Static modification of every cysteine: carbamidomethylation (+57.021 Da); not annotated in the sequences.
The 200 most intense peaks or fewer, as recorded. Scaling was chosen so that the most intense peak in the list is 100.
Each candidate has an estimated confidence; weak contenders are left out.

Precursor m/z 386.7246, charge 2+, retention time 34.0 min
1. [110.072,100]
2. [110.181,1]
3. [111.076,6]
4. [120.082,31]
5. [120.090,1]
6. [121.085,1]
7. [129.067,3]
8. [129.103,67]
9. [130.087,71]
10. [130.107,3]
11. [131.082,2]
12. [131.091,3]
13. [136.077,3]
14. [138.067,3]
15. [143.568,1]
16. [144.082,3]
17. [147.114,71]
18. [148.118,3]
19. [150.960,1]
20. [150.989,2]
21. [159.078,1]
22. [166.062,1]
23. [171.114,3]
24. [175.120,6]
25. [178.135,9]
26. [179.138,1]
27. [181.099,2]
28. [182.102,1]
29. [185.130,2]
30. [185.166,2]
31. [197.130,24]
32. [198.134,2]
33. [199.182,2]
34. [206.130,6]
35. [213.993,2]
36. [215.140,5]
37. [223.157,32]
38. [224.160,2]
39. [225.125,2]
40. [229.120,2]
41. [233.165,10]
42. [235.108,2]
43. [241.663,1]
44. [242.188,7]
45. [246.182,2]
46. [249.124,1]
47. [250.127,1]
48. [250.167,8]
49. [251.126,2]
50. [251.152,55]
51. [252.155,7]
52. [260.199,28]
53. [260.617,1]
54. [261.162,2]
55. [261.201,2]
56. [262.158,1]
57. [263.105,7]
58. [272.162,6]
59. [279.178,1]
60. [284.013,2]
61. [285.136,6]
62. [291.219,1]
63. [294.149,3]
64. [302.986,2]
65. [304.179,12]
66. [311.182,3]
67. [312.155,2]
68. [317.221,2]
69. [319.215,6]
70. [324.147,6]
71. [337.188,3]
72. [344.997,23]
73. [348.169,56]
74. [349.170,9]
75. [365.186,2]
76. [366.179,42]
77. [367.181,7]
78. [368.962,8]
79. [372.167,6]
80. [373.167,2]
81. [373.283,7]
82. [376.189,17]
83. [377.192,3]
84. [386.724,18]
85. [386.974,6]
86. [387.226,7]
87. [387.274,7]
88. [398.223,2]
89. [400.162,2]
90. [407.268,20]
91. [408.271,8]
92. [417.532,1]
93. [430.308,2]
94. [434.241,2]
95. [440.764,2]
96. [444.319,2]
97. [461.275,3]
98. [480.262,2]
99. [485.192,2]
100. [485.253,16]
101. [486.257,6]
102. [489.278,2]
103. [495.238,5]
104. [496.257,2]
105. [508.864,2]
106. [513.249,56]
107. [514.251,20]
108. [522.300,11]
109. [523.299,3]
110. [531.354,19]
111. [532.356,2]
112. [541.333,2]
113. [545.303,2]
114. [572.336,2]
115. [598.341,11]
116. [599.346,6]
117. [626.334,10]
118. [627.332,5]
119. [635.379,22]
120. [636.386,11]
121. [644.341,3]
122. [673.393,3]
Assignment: HLDFLK
Match confidence: 0.98
Molecular formula: C37H57N9O9; Calculated monoisotopic mass: 771.4279 Da; Cleavages seen: 5 of 5; Measured neutral mass: 771.435 Da; Order taken from the database: none
Matched peaks:
- 147.11: y1
- 260.20: y2
- 407.27: y3
- 522.30: y4
- 635.38: y5
- 251.15: b2
- 366.18: b3
- 513.25: b4
- 626.33: b5
- 129.10: y1-H2O
- 130.09: y1-NH3
- 242.19: y2-H2O
- 348.17: b3-H2O
- 495.24: b4-H2O
- 223.16: a2
- 485.25: a4
- 598.34: a5
- 386.72: p++
- 229.12: internal LD
- 233.17: internal FL-CO
- 235.11: internal DF-CO
- 261.16: internal FL
- 263.11: internal DF
- 376.19: internal LDF
- 489.28: internal LDFL
- 110.07: imm H
- 120.08: imm F
- 111.08: imm H isotope
- 121.09: imm F isotope
- 130.11: y1-H2O isotope
- 131.09: y1-NH3 isotope
- 148.12: y1 isotope
- 224.16: a2 isotope
- 252.16: b2 isotope
- 261.20: y2 isotope
- 349.17: b3-H2O isotope
- 367.18: b3 isotope
- 377.19: internal LDF isotope
- 387.23: p++ isotope
- 408.27: y3 isotope
- 486.26: a4 isotope
- 514.25: b4 isotope
- 523.30: y4 isotope
- 599.35: a5 isotope
- 627.33: b5 isotope
- 636.39: y5 isotope

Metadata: The sample material stems from Homo sapiens. Peptides were produced with trypsin as the protease. Peptides were fragmented with HCD.